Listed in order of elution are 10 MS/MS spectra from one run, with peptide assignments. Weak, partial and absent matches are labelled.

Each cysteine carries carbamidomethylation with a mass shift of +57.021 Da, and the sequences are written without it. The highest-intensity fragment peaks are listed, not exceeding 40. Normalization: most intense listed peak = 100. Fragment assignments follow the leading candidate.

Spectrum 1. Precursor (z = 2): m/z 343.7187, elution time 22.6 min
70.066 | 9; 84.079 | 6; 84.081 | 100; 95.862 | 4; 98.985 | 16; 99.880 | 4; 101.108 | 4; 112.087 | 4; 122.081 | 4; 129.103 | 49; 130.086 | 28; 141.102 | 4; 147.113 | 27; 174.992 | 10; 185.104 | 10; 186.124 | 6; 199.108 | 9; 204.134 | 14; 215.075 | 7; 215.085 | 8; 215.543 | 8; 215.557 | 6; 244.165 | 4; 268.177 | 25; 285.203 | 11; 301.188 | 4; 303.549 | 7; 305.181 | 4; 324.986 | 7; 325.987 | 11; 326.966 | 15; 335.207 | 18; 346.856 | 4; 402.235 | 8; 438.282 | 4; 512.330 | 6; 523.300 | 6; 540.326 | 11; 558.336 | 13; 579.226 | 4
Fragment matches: no assignments
Top hit: unidentified
Measured neutral mass: 685.423 Da

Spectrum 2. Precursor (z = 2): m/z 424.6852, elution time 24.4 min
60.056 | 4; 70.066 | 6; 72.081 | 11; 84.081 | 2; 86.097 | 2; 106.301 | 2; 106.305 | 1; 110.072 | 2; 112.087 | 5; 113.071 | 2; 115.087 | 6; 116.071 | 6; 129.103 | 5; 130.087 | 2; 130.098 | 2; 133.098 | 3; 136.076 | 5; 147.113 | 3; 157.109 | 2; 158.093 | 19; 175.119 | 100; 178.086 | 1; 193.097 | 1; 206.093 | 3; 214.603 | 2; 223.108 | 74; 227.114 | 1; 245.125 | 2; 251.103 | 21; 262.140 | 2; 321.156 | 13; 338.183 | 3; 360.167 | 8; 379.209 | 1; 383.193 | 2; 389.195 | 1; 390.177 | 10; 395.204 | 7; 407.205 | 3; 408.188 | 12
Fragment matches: no assignments
Top hit: no confident match
Measured neutral mass: 847.356 Da

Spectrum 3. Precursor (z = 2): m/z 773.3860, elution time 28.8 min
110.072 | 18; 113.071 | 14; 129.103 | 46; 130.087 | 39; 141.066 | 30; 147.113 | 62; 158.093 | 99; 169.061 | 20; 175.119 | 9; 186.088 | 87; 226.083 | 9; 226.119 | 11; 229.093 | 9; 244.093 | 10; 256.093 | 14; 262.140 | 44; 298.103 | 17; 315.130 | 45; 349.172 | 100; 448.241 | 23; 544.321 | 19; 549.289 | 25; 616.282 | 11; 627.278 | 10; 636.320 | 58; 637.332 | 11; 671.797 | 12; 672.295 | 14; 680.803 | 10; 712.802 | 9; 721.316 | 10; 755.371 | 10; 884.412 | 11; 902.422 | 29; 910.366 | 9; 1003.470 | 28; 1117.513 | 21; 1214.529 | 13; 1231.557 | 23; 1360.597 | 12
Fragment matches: no assignments
Top hit: unassigned
Measured neutral mass: 1544.757 Da
Some peaks fit a peptide that may have been co-isolated: NAENNTEHSTVSDK, charge 2, m/z 773.34; its peaks: y1 147.11, b2 186.09, y2 262.14, b3 315.13, y3 349.17, y4 448.24, y5 549.29, y6 636.32, y8 902.42, b8 910.37, y9 1003.47, y10 1117.51, y11 1231.56, y12 1360.60

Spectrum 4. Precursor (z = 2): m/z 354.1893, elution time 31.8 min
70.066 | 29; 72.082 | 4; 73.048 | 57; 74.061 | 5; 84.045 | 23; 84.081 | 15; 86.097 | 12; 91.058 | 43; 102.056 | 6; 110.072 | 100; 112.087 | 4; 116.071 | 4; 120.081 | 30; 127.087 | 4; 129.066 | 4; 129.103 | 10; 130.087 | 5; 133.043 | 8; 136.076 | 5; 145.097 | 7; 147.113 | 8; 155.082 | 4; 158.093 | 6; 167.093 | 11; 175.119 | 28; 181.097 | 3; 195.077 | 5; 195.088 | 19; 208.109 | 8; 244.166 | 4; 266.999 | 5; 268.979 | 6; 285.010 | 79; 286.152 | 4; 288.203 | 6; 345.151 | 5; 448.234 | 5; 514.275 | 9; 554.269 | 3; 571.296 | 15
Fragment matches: no assignments
Top hit: not identified
Measured neutral mass: 706.364 Da

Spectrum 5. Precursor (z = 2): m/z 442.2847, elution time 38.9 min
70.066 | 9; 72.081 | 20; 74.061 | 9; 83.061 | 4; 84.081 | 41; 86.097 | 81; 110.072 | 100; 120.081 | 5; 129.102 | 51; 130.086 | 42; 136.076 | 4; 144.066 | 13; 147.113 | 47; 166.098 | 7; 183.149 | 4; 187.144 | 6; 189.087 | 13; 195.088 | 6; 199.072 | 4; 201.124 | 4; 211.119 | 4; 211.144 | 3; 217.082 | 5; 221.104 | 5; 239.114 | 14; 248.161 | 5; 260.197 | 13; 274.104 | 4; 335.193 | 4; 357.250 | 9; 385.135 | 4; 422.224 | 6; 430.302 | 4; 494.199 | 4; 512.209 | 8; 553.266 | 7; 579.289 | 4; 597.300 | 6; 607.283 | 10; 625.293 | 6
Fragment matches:
70.07	immonium P
74.06	a1
84.08	immonium K-NH3
86.10	immonium L/I
129.10	y1-H2O
130.09	y1-NH3
147.11	y1
189.09	b2
260.20	y2
357.25	y3
Top hit: TSKPIPLK
Reliability: 55%
Alternatives: anything else - 45%
Measured neutral mass: 882.555 Da

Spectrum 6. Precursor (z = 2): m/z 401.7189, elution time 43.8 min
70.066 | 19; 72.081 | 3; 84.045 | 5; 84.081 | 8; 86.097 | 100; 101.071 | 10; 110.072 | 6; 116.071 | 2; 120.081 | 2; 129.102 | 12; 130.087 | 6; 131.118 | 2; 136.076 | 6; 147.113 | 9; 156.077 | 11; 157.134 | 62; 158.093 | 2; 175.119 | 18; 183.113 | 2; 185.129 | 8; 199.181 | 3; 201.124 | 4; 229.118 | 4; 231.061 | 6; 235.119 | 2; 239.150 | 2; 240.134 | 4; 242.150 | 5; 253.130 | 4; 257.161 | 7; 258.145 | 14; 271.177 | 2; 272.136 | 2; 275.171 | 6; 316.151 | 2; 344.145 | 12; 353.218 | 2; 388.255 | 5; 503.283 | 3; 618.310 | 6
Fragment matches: no assignments
Top hit: no reliable match
Measured neutral mass: 801.423 Da

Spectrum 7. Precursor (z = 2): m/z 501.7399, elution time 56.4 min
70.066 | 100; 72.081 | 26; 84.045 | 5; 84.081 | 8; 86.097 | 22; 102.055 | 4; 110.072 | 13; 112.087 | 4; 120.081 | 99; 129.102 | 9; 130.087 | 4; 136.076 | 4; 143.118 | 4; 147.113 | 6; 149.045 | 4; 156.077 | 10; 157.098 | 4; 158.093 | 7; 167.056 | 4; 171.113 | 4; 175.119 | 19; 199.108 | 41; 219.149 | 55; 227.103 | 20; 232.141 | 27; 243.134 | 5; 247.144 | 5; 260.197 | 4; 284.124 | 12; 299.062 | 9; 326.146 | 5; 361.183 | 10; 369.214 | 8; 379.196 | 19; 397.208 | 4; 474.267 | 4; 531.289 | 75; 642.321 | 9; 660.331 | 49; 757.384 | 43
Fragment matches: no assignments
Top hit: no reliable match
Measured neutral mass: 1001.465 Da
Some peaks fit a peptide that may have been co-isolated: FVPEGIEGR, charge 2, m/z 502.26; its peaks: y1 175.12, y2 232.14, b2 247.14, y3 361.18, y4 474.27, y5 531.29, y6 660.33, y7 757.38

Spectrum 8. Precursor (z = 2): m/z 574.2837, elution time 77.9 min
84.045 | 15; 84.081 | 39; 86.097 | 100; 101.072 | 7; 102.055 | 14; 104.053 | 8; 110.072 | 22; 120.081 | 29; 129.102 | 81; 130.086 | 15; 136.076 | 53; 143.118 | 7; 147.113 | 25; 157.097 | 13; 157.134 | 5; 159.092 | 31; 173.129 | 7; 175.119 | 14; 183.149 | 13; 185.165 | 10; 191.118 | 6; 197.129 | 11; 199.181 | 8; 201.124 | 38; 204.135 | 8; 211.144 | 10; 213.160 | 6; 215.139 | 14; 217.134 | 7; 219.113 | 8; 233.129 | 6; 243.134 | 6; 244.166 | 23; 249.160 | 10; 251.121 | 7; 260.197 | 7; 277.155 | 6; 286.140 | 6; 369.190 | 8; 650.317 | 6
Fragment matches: no assignments
Top hit: unidentified
Measured neutral mass: 1146.553 Da

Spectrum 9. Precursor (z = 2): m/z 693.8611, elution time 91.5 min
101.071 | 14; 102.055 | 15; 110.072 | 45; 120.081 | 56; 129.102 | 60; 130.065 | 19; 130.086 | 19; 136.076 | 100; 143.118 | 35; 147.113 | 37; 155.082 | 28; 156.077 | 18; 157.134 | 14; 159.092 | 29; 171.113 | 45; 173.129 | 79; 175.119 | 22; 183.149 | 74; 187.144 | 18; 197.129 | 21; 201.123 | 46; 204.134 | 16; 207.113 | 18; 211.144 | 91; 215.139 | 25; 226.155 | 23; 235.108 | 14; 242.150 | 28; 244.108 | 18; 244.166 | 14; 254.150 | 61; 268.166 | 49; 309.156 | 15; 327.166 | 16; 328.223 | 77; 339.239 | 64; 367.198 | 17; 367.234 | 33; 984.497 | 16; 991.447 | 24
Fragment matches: no assignments
Top hit: no confident match
Measured neutral mass: 1385.708 Da

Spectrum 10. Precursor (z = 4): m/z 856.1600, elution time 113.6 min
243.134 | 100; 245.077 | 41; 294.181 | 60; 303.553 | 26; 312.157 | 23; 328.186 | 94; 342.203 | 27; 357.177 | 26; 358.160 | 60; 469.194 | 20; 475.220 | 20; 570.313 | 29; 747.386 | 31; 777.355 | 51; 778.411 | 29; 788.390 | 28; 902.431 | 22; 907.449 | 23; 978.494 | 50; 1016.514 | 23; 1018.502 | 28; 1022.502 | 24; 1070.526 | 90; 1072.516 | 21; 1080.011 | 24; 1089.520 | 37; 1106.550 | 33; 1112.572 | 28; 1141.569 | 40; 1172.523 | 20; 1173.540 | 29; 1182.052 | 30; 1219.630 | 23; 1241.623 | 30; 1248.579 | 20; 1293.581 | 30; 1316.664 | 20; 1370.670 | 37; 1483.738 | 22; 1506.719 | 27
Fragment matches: no assignments
Top hit: no peptide assigned
Measured neutral mass: 3420.611 Da
Some peaks fit a peptide that may have been co-isolated: DIVLELEDMGFDIEASHHEVAPGQHEIDFK, charge 4, m/z 855.91; its peaks: y2 294.18, b3 328.19, b5 570.31, y6 788.39, y9 1070.53, y10 1141.57

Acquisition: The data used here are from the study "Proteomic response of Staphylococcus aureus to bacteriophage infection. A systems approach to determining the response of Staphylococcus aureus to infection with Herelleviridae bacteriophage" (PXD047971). Sample species: Staphylococcus aureus. The study asks how a phage-resistant clinical Staphylococcus aureus strain of sequence type 239 responds to infection with a Herelleviridae phage. Exponential cultures were either infected with phage vB_SauM-515A1 at MOI 10 or left uninfected for 30 min, in three biological replicates, and analysed by proteomics alongside transcriptomics. The sample: strain: SA191REV (sequence type 239); material: cells; medium: LB. Digest: trypsin. The data come from Q Exactive HF.